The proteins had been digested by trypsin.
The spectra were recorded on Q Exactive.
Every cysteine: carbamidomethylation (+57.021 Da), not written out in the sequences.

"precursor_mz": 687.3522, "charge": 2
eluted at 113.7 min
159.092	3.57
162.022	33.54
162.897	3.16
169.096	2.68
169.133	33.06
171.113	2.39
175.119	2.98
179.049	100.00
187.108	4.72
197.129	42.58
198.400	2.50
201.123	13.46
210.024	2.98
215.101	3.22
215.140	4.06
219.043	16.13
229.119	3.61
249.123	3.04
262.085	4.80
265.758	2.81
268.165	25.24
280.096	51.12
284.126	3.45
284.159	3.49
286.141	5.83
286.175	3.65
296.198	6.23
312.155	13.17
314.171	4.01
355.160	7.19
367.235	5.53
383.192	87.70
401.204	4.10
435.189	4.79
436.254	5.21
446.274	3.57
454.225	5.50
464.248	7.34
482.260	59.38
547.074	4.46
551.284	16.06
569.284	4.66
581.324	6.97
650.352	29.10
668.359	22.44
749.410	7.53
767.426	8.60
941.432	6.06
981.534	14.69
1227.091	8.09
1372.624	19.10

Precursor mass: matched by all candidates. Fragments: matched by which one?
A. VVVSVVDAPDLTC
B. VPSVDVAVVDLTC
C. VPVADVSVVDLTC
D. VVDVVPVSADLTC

Option C. How many b and y ions match? 3 for A, 7 for B, 10 for C and 4 for D.

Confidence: 99%
Interpreted peaks: y1+ 179.049; PVAD internal 383.192; b5+ 482.260; y2+ 280.096; b2+ 197.129; a2+ 169.133; b7-H2O+ 650.352; PVA internal 268.165; b7+ 668.359; b10+ 981.534; DL-CO internal 201.123; b8+ 767.426; b8-H2O+ 749.410; b5-H2O+ 464.248; b6+ 581.324; b3+ 296.198; VAD internal 286.141; b4+ 367.235; y2-H2O+ 262.085; VS internal 187.108; DVSV internal 401.204; LT internal 215.140; VVD internal 314.171; VSV internal 286.175; DL internal 229.119; DV internal 215.101; VS-H2O internal 169.096; VA internal 171.113